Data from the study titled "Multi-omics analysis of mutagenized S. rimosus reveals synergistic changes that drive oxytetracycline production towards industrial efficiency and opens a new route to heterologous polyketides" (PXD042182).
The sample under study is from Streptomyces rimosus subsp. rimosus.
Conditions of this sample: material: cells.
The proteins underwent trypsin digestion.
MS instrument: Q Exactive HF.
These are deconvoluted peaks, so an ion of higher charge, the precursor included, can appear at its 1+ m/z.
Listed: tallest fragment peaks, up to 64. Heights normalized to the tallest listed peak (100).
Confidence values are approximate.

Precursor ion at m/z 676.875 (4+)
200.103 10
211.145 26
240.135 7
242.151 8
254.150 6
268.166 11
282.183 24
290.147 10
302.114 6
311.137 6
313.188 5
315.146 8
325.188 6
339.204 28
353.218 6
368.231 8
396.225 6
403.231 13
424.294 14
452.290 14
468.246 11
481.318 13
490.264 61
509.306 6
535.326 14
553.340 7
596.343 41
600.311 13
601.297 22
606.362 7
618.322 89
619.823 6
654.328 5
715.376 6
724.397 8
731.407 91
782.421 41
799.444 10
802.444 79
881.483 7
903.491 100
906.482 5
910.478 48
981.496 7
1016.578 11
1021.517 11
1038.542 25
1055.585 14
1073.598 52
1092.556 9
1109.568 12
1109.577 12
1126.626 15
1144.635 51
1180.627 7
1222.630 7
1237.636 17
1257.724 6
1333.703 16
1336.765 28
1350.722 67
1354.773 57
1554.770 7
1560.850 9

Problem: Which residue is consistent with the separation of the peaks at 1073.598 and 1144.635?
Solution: The gap equals 71.037 and corresponds to alanine (A), which has a residue mass of 71.037.

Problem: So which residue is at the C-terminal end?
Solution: R, that is, arginine.

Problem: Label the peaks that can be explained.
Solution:
| m/z | ion |
|---|---|
| 290.147 | y2 +DR |
| 403.231 | y3 +L |
| 490.264 | y4 +S |
| 618.322 | y5 +Q |
| 731.407 | y6 +L |
| 802.444 | y7 +A |
| 903.491 | y8 +T |
| 1016.578 | y9 +L |
| 1073.598 | y10 +G |
| 1144.635 | y11 +A |
| 1257.724 | y12 +L |
| 1354.773 | y13 +P |
| 368.231 | b4 |
| 481.318 | b5 +L |
| 596.343 | b6 +D |
| 782.421 | b7 +W |
| 910.478 | b8 +Q |
| 1038.542 | b9 +Q |
| 1109.577 | b10 +A |
| 1237.636 | b12 +AG |
| 1350.722 | b13 +L |
| 724.397 | b14++ +P |
| 1560.850 | b15 +L |
| 600.311 | y5-H2O |
| 601.297 | y5-NH3 |
| 1055.585 | y10-H2O |
| 1126.626 | y11-H2O |
| 1336.765 | y13-H2O |
| 1021.517 | b9-NH3 |
| 1092.556 | b10-NH3 |
| 1333.703 | b13-NH3 |
| 200.103 | int QA |
| 211.145 | int LP |
| 240.135 | int PAA |
| 242.151 | int LQ |
| 268.166 | int GLP |
| 282.183 | int PLA |
| 302.114 | int DW |
| 313.188 | int ALQ |
| 315.146 | int WQ |
| 339.204 | int AGLP |
| 353.218 | int PAAL |
| 452.290 | int PLAGL |
| 468.246 | int PAALD |
| 553.340 | int PLAGLT |
| 654.328 | int PAALDW |

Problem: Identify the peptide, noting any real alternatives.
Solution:
  KPAALDWQQAAGLPLAGLTALQSLDR (0.99)

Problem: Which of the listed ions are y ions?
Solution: y2, y3, y4, y5, y6, y7, y8, y9, y10, y11, y12 and y13.

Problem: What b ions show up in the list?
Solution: b4, b5, b6, b7, b8, b9, b10, b12, b13, b14 and b15.